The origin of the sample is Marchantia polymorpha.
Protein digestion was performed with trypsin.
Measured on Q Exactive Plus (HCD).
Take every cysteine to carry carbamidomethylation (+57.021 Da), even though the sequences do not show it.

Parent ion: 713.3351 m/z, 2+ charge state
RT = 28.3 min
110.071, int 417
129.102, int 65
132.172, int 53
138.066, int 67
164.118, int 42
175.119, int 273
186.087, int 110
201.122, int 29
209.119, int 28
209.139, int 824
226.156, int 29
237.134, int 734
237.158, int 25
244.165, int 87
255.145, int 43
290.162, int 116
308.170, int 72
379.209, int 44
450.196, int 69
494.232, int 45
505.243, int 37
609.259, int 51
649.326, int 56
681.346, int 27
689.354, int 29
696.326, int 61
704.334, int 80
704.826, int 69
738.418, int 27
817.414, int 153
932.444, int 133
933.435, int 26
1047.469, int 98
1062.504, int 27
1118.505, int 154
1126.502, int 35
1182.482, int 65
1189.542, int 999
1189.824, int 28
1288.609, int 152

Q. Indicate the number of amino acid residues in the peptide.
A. The peptide is 14 residues long.

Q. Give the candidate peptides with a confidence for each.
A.
* HVAADDGAQSALDR (confidence 90%)

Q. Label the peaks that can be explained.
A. 175.12: y1, 689.35: y6, 817.41: y8, 932.44: y9, 1047.47: y10, 1118.51: y11, 1189.54: y12, 1288.61: y13, 237.13: b2, 308.17: b3, 379.21: b4, 494.23: b5, 609.26: b6, 290.16: b3-H2O, 209.14: a2, 704.33: precursor-H2O²⁺, 704.83: precursor-NH3²⁺, 110.07: immonium H

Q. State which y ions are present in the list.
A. y1, y6, y8, y9, y10, y11, y12 and y13.